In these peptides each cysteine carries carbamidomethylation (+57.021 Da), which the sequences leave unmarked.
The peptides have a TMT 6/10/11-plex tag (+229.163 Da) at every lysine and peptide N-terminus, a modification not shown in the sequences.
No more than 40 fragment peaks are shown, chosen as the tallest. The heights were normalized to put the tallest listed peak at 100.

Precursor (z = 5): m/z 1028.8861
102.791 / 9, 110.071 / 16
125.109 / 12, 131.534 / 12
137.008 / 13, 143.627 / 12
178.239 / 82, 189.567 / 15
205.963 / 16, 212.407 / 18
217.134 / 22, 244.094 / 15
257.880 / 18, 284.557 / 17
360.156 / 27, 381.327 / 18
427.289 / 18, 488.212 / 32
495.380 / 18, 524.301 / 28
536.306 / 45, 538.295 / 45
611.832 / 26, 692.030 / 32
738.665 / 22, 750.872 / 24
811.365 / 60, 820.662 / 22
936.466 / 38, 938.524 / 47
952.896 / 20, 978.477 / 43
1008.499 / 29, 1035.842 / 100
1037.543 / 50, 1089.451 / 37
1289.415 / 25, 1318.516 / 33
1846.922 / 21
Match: GVSLTNHHFYDESKPFTCLDGSATIPFDQVNDDYCDCK
Estimated confidence: highly likely, 90%
PTMs: only the fixed ones
Formula: C216[13C]12H338N53[15N]3O73S3
Calculated mass: 5139.3933 Da
Precursor mass error: +0.1 ppm
Matched intensity: 48%
Cleavages seen: 11 of 37
Organism: Felis catus
Measured neutral mass: 5139.394 Da
Residues whose order the peaks leave open: G1-H7, Y10-D11, E12-K14, P15-D20, G21-I25, P26-V30, N31-D32, D33-Y34, C35-D36, C37-K38
Peak identities: 536.306 is y2 +CK; 811.365 is y4 +CD; 1089.451 is y6 +DY; 1318.516 is y8 +ND; 952.896 is y13(2+); 938.524 is b7; 538.295 is b8(2+) +H; 611.832 is b9(2+) +F; 750.872 is b11(2+) +YD; 1037.543 is b14(2+) +ESK; 692.030 is b14(3+); 936.466 is b20(3+); 244.094 is DQ internal; 360.156 is PFD internal; 488.212 is PFDQ internal; 110.071 is Imm-H

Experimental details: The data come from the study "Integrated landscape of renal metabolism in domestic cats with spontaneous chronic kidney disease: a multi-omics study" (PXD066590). Sample: Felis catus. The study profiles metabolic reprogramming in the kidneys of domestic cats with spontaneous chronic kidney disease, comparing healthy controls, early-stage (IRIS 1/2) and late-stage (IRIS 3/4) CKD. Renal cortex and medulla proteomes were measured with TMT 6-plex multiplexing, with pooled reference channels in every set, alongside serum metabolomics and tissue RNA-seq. Recorded for this sample: material: kidney medulla. Digestion of the proteins employed trypsin. Measured on Orbitrap Fusion Lumos.